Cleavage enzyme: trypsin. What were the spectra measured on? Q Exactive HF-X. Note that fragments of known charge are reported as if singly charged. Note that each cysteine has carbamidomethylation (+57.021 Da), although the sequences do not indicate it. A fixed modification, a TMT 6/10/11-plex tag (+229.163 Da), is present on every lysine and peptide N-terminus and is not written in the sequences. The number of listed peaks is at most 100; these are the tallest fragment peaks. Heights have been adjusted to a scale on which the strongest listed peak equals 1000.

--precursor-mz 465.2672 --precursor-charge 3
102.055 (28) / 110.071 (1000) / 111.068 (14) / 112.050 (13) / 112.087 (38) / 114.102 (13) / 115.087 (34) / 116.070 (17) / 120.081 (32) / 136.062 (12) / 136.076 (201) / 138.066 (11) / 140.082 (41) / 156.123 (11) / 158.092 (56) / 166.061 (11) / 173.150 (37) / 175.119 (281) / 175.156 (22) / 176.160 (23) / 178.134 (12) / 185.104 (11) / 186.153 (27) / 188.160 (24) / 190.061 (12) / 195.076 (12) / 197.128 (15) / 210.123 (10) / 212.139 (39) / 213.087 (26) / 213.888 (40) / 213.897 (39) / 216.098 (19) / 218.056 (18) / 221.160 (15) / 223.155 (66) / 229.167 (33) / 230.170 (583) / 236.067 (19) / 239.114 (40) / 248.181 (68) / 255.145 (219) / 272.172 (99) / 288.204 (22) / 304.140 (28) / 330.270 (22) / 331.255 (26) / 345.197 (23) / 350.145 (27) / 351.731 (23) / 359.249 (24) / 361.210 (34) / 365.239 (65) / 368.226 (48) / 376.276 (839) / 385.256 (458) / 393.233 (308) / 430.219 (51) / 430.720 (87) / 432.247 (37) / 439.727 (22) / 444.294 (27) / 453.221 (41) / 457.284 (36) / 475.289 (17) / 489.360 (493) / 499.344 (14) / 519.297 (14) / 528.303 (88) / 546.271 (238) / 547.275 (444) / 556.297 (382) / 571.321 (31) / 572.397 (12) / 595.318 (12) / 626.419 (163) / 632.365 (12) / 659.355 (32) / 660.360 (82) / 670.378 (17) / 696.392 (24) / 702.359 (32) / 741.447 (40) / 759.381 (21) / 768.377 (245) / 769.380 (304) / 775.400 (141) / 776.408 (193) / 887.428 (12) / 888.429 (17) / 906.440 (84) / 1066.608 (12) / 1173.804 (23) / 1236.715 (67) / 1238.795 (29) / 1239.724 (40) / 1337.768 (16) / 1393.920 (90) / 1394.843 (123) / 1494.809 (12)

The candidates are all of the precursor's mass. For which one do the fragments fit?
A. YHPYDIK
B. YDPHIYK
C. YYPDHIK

Choose C, YYPDHIK. b and y ions matched in the spectrum: 4 for A, 2 for B and 8 for C.

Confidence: confident
Identified fragments:
mz,ion
376.276,y1 +K
489.360,y2 +I
626.419,y3 +H
741.447,y4 +D
393.233,b1 +Y
556.297,b2 +Y
768.377,b4 +PD
453.221,b5++ +H
359.249,y1-NH3
887.428,b5-H2O
365.239,a1
528.303,a2
213.087,int(PD)
350.145,int(PDH)
110.071,immonium H
136.076,immonium Y
230.170,cleaved tag